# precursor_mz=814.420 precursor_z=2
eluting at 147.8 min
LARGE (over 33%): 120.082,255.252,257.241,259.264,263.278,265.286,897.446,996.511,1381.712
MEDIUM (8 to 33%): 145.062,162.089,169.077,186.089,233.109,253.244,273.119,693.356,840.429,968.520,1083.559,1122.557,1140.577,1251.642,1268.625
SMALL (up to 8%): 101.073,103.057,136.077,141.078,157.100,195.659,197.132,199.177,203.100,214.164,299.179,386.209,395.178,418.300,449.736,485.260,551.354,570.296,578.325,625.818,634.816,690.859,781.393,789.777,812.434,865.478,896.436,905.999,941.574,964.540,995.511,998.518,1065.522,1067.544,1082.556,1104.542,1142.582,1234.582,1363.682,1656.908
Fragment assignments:
897.45  b(5)
996.51  b(6)
120.08  F immonium
1381.71  b(10)
693.36  b(3)
145.06  internal SG
840.43  b(4)
1083.56  b(7)
968.52  a(6)
1268.63  b(9)
186.09  internal GQ
1140.58  b(8)
273.12  internal SGQ
1122.56  b(8)-H2O
1363.68  b(10)-H2O
418.30  b(1)
578.33  b(2)
812.43  a(4)
1065.52  b(7)-H2O
Sequence: (tmtpro)-LC(cam)DFGVSGQLID
Match confidence: very strong, 99%
Backbone bonds with an ion: 10 of 11

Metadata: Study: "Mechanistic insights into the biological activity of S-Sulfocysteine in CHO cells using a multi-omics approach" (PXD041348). Sampled organism(s): Cricetulus griseus. Sample details: run type: fraction series; strain: CHO-K1 GS; material: cells; extract: tryptic peptides, high pH reversed-phase fraction; fraction: fraction 2. Peptides were generated by digestion with trypsin. Instrument: timsTOF Pro.